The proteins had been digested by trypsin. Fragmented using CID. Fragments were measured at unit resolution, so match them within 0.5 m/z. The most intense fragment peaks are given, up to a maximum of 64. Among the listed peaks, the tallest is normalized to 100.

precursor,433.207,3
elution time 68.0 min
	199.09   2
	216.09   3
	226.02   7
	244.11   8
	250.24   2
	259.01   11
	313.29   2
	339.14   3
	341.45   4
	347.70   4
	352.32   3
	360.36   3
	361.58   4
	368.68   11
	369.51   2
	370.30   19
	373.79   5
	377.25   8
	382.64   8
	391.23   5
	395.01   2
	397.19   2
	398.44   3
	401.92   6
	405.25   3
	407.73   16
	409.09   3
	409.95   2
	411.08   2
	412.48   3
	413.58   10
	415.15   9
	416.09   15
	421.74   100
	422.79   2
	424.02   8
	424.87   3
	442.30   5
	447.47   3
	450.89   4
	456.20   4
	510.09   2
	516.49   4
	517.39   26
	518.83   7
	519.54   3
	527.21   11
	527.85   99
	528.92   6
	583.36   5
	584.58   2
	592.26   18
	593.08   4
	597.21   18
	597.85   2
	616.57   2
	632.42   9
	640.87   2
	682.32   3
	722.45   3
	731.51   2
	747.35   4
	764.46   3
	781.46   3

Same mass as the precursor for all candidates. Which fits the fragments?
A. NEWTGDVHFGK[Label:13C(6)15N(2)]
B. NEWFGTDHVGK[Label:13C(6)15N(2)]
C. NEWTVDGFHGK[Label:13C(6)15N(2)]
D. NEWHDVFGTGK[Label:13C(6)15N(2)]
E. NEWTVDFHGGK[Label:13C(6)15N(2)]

NEWHDVFGTGK[Label:13C(6)15N(2)], option D. The number of matched b and y ions is 3 for A, 4 for B, 3 for C, 13 for D and 3 for E.

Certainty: 99%
Marked peaks: 244.11 -> b2 | 259.01 -> y5++ | 313.29 -> y3 | 370.30 -> y4 | 517.39 -> y5 | 527.85 -> y9++ | 592.26 -> y10++ | 682.32 -> b5 | 731.51 -> y7 | 781.46 -> b6